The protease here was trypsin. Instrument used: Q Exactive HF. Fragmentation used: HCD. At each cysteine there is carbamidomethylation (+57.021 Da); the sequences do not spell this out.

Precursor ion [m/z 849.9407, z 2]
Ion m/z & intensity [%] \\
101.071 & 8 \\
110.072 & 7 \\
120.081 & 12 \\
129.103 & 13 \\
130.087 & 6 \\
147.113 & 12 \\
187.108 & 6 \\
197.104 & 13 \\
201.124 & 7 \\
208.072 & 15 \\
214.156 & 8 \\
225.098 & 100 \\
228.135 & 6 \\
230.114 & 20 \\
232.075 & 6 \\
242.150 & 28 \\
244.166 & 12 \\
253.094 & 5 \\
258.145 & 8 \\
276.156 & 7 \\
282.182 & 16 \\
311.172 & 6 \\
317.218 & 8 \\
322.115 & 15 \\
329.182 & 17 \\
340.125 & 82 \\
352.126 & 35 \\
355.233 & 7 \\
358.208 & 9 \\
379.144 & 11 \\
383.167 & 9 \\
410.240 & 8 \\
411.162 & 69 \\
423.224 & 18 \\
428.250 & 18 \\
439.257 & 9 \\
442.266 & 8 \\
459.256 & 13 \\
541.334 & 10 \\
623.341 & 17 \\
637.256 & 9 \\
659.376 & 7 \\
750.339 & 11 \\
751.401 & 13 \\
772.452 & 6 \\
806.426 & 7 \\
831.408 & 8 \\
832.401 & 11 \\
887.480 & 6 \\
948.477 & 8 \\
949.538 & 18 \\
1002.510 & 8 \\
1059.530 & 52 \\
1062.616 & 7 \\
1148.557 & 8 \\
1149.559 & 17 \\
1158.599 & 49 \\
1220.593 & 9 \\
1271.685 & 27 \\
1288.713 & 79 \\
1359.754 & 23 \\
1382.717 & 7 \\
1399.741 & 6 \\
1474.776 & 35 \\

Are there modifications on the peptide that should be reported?
No modifications to list.

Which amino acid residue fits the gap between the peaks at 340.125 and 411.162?
The two peaks differ by 71.037; this matches alanine (A), residue mass 71.037.

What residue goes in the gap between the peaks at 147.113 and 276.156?
Taking the difference yields 129.043, in agreement with glutamate (E), residue mass 129.043.

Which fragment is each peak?
101.071  immonium Q
110.072  immonium H
120.081  immonium F
129.103  y1-18
130.087  y1-17
147.113  y1
197.104  a2
201.124  internal SL
225.098  b2
228.135  internal VQ
253.094  internal HD
258.145  y2-18
276.156  y2
311.172  internal QSL-18
322.115  b3-18
329.182  internal QSL
340.125  b3
383.167  a4
411.162  b4
423.224  y3
428.250  internal VQSL
439.257  internal PEIV
623.341  y5
637.256  b6
750.339  b7
751.401  y6
806.426  y14^2
831.408  b8-18
948.477  b9
949.538  y8
1062.616  y9
1271.685  y11-17
1288.713  y11
1359.754  y12
1474.776  y13

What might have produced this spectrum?
- SHDAPEIVVQSLFEK - secure

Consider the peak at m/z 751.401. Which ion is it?
m/z 751.401 corresponds to y6, i.e. the last 6 residues (QSLFEK), charge 1+.

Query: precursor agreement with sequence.
The calculated m/z is 849.9385, so the error is +2.6 ppm.

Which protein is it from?
Calcium-binding protein LPS1-alpha-like (LOC116299632, A0A6P8IDD9, Actinia tenebrosa), residues 9 to 23.

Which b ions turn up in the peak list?
b2, b3, b4, b6, b7 and b9.